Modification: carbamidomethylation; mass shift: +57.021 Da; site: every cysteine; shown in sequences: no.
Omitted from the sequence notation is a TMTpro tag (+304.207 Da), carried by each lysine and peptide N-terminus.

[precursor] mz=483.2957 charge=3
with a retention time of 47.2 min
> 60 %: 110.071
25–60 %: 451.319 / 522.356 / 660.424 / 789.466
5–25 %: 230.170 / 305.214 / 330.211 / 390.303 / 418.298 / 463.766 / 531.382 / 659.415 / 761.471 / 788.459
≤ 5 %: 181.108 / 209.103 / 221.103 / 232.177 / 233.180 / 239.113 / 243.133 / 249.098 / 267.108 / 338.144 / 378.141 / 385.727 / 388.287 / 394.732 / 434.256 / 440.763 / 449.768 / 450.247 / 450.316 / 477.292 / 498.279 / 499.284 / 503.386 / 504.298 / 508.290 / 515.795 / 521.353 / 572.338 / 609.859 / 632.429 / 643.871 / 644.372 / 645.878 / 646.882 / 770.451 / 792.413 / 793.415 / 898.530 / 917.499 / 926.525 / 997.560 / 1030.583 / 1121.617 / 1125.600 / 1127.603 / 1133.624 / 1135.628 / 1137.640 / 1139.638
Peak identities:
m/z 110.071: imm(H)
m/z 181.108: internal HA-CO
m/z 209.103: internal HA
m/z 239.113: internal EH-CO
m/z 243.133: internal LE
m/z 249.098: internal EH-H2O
m/z 267.108: internal EH
m/z 305.214: intact tag
m/z 330.211: y3++
m/z 338.144: internal EHA
m/z 385.727: y4-H2O++
m/z 390.303: a1+
m/z 394.732: y4++
m/z 418.298: b1+
m/z 450.247: y5-H2O++
m/z 451.319: y1+
m/z 463.766: b5++
m/z 477.292: parent-H2O+++
m/z 499.284: b6++
m/z 503.386: a2+
m/z 515.795: y6++
m/z 522.356: y2+
m/z 531.382: b2+
m/z 632.429: a3+
m/z 659.415: y3+
m/z 660.424: b3+
m/z 761.471: a4+
m/z 770.451: y4-H2O+
m/z 788.459: y4+
m/z 789.466: b4+
m/z 898.530: a5+
m/z 917.499: y5+
m/z 926.525: b5+
m/z 997.560: b6+
m/z 1030.583: y6+
Possible peptides:
#1 LLEEHAK (0.99)
Formula: C53[13C]14H112N12[15N]4O18 | Calculated monoisotopic mass: 1446.8692 Da | Precursor error: -2.7 ppm | Bonds covered: 6 of 6 | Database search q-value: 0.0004 | Source protein: B-cell receptor-associated protein 31 (BCAP31, P51572) | Position in protein: 226-232 | Measured neutral mass: 1446.865 Da

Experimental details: The sample was obtained from Homo sapiens. Digestion enzyme: trypsin. For these measurements the instrument was Orbitrap Exploris 480 and fragmentation was done by HCD.